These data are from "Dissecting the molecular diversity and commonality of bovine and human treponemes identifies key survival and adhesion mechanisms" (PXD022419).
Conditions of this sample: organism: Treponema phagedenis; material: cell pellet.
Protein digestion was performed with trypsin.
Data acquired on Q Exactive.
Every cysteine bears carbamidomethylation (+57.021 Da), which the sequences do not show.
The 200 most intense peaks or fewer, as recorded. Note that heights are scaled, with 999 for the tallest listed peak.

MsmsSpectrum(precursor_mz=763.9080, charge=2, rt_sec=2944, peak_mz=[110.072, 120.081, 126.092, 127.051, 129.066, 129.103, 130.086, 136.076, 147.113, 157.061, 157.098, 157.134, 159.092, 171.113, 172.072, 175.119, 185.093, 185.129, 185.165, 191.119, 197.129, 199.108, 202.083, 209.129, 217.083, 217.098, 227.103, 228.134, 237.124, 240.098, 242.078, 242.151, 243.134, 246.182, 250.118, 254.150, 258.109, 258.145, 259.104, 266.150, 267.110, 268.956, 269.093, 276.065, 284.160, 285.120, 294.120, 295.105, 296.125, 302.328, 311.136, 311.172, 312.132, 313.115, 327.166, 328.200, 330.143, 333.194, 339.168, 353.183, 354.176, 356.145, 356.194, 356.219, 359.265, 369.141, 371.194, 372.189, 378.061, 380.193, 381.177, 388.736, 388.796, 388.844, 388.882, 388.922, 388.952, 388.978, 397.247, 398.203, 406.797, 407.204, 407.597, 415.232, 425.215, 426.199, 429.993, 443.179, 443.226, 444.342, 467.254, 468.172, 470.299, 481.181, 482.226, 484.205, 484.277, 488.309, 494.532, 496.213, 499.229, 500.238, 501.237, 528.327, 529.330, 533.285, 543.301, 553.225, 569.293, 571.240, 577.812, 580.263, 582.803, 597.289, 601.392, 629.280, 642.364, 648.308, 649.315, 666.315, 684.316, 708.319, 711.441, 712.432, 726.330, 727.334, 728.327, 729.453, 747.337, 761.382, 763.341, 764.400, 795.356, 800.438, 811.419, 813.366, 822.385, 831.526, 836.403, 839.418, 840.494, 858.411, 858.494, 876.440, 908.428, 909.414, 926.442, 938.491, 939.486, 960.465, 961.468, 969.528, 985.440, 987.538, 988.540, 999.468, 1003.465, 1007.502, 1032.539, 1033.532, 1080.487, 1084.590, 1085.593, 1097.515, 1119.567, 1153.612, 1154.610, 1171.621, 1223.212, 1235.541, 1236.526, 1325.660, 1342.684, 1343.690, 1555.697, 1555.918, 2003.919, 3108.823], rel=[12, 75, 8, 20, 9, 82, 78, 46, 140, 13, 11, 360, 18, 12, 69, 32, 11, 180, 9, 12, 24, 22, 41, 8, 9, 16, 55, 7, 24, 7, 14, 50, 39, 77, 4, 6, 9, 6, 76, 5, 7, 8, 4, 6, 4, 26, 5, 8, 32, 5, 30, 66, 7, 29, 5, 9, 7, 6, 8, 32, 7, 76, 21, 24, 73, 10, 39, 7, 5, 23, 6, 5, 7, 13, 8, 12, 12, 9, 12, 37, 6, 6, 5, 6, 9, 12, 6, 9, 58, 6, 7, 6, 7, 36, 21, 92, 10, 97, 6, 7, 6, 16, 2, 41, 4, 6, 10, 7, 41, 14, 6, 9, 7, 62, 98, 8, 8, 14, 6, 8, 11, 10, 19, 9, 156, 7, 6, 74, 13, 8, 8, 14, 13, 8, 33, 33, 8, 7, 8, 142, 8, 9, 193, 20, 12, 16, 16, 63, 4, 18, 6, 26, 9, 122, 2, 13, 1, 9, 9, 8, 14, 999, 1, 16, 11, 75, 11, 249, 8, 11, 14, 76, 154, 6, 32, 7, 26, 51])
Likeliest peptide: ALGNSPEEQLELVK
Chance of being right: 99%
Modified residues: none
Calculated mass: 1525.7988 Da
Matched intensity: 70%
Observed mass: 1525.801 Da
Specificity: one end was not made by the enzyme
Order taken from the database: A1-L2
Fragment ions: y_1-H2O = 129.10; y_1-NH3 = 130.09; y_1 = 147.11; SP-CO internal = 157.10; a_2 = 157.13; LG internal = 171.11; GN internal = 172.07; SP internal = 185.09; b_2 = 185.13; PE-CO internal = 199.11; NS internal = 202.08; PE internal = 227.10; EQ-H2O internal = 240.10; b_3 = 242.15; LE internal = 243.13; y_2 = 246.18; EQ internal = 258.11; GNS internal = 259.10; a_4 = 328.20; b_4-NH3 = 339.17; EQL-H2O internal = 353.18; PEE internal = 356.15; b_4 = 356.19; LEL internal = 356.22; y_3 = 359.27; EQL internal = 371.19; LGNS internal = 372.19; a_5 = 415.23; b_5-H2O = 425.22; b_5-NH3 = 426.20; SPEE internal = 443.18; b_5 = 443.23; y_4-H2O = 470.30; PEEQ internal = 484.21; QLEL internal = 484.28; y_4 = 488.31; EEQL internal = 500.24; EEQL internal isotope = 501.24; PEEQL internal = 597.29; y_5 = 601.39; y_6-H2O = 711.44; y_6-NH3 = 712.43; PEEQLE internal = 726.33; PEEQLE internal isotope = 727.33; y_6 = 729.45; y_7 = 858.49; y_8-H2O = 969.53; y_8 = 987.54; y_8 isotope = 988.54; y_9 = 1084.59; y_9 isotope = 1085.59; y_10-H2O = 1153.61; y_10-H2O isotope = 1154.61; y_10 = 1171.62; y_12-NH3 = 1325.66; y_12 = 1342.68; y_12 isotope = 1343.69